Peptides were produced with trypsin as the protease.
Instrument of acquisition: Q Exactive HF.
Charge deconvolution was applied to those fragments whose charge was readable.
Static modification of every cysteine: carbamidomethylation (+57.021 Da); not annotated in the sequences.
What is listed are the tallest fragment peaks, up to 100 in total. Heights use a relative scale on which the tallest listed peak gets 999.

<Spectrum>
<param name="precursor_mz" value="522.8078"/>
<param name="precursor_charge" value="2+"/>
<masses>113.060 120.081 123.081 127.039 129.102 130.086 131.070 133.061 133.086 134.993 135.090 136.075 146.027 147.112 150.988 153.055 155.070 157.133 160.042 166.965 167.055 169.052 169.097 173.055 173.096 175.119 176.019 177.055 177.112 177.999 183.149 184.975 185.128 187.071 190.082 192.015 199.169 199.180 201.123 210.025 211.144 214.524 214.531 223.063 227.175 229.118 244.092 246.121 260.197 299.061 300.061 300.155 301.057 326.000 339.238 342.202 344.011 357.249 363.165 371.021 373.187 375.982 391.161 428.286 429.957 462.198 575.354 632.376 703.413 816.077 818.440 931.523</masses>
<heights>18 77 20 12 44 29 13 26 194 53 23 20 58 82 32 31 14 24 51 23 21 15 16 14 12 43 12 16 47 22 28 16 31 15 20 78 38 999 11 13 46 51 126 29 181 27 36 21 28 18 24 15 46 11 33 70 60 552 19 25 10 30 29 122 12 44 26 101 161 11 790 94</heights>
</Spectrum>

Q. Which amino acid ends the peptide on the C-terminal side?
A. Lysine [K].

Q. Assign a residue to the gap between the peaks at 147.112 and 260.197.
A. A gap of 113.085 fits leucine or isoleucine (L/I), residue mass 113.084.

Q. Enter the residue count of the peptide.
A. Its length is 10 residues.

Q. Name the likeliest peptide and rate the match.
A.
1) LIDAGFAPLK (0.99)

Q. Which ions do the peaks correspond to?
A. y1 147.112 | y2 260.197 | y3 357.249 | y4 428.286 | y5 575.354 | y6 632.376 | y7 703.413 | y8 818.440 | y9 931.523 | b2 227.175 | b3 342.202 | y1-H2O 129.102 | y1-NH3 130.086 | y3-H2O 339.238 | a2 199.180 | AP internal 169.097 | PL-CO internal 183.149 | DA internal 187.071 | ID-CO internal 201.123 | PL internal 211.144 | ID internal 229.118 | DAG internal 244.092 | IDA internal 300.155 | GFAP internal 373.187 | DAGF internal 391.161 | F immonium 120.081

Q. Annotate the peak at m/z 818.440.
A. m/z 818.440 is due to y8, that is, the last 8 residues (DAGFAPLK), charge 1+.

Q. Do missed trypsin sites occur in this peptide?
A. No missed cleavages.